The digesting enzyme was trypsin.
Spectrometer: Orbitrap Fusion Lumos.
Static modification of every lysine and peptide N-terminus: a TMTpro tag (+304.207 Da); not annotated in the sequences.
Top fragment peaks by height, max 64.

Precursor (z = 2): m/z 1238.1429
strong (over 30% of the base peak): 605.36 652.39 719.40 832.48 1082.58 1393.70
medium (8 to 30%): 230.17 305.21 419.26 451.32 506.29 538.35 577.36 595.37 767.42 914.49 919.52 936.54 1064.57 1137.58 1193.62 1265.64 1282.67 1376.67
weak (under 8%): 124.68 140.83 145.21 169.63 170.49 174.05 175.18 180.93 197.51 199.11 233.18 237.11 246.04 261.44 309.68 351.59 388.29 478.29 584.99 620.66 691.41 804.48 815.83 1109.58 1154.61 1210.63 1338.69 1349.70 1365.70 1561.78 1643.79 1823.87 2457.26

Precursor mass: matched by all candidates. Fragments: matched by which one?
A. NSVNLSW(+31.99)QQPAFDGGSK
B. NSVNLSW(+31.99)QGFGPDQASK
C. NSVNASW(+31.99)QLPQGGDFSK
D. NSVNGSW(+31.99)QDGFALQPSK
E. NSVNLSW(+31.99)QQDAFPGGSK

A; NSVNLSW(+31.99)QQPAFDGGSK.

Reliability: 0.90
Peak identities: 305.21 (intact tag), 419.26 (b1), 451.32 (y1), 478.29 (a2), 506.29 (b2), 538.35 (y2), 577.36 (a3), 595.37 (y3), 605.36 (b3), 652.39 (y4), 691.41 (a4), 719.40 (b4), 767.42 (y5), 832.48 (b5), 914.49 (y6), 919.52 (b6), 1064.57 (y8-H2O), 1082.58 (y8), 1109.58 (a7), 1137.58 (b7), 1193.62 (y9-NH3), 1210.63 (y9), 1265.64 (b8), 1338.69 (y10), 1365.70 (a9), 1376.67 (b9-NH3), 1393.70 (b9), 1561.78 (b11), 1643.79 (y12), 1823.87 (b13)